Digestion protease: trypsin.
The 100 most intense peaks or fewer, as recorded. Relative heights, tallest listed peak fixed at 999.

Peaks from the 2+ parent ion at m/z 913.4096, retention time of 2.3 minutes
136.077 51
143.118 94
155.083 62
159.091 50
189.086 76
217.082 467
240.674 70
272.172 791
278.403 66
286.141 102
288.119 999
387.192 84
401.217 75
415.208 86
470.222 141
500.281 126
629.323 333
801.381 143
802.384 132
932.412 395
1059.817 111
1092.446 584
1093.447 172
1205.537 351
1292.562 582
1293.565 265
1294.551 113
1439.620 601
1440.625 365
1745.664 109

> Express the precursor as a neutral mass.
Take the m/z, subtract 1.00728, multiply what remains by 2, and you get 1824.805 Da.

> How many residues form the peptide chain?
16 amino acid residues.

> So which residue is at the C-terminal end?
The residue is arginine (R).

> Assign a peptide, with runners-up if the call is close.
TDAVFSLC[Carbamidomethyl]MGDEVEPR
Certainty: 99%
Competing matches: none in contention

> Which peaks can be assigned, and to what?
ion	m/z
a2	189.086
b2	217.082
y2	272.172
int DAV	286.141
b3	288.119
b4	387.192
y3	401.217
y4	500.281
y5	629.323
y7	801.381
y7 M+1	802.384
y8	932.412
y9	1092.446
y9 M+1	1093.447
y10	1205.537
y11	1292.562
y11 M+1	1293.565
y11 M+2	1294.551
y12	1439.620
y12 M+1	1440.625

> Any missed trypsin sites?
Missed sites: 0.